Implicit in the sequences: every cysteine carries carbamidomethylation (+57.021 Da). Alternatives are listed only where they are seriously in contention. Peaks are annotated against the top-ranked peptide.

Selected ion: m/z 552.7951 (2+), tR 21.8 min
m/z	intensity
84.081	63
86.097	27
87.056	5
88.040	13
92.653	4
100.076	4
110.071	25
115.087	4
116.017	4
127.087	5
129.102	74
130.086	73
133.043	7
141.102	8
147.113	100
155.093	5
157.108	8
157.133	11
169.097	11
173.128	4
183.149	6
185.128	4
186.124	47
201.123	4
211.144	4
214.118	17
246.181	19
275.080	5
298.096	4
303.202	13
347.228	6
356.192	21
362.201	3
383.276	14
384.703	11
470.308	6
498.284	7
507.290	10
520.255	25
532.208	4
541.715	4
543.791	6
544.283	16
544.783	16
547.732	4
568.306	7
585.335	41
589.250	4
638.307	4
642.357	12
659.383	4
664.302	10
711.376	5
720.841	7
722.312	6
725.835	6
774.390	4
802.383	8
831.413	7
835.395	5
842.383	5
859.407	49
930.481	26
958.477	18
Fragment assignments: 147.113: y_1 +K, 246.181: y_2 +V, 303.202: y_3 +G, 520.255: y_5 +GC, 722.312: y_7 +SD, 835.395: y_8 +I, 383.276: b_3 +RLI, 470.308: b_4 +S, 585.335: b_5 +D, 642.357: b_6 +G, 802.383: b_7 +C, 859.407: b_8 +G, 958.477: b_9 +V, 129.102: y_1-18, 130.086: y_1-17, 568.306: b_5-17, 842.383: b_8-17, 774.390: a_7, 831.413: a_8, 930.481: a_9, 543.791: parent-18(2+), 544.283: parent-17(2+), 173.128: internal-IS-28, 201.123: internal-IS, 275.080: internal-GCG, 84.081: immonium K-17, 86.097: immonium L/I, 88.040: immonium D, 133.043: immonium C(cam), 544.783: parent-17(2+) M+1
Suggested sequence: RLISDGCGVK
Posterior probability: 99%
Mods: only the fixed ones
Molecular formula: C45H81N15O15S
Precursor error: -0.1 ppm
Matched intensity: 70%
Cleavages seen: 8 of 9
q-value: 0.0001
Taxon: Sparus aurata
Measured neutral mass: 1103.576 Da
Stretches of unproven order: R1-L2

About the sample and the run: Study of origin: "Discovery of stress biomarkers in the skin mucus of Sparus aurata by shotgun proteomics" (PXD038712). The sample material stems from Sparus aurata. Conditions of this sample: material: skin mucus; treatment: hypoxia. Digestion was done with trypsin. The instrument used was Q Exactive.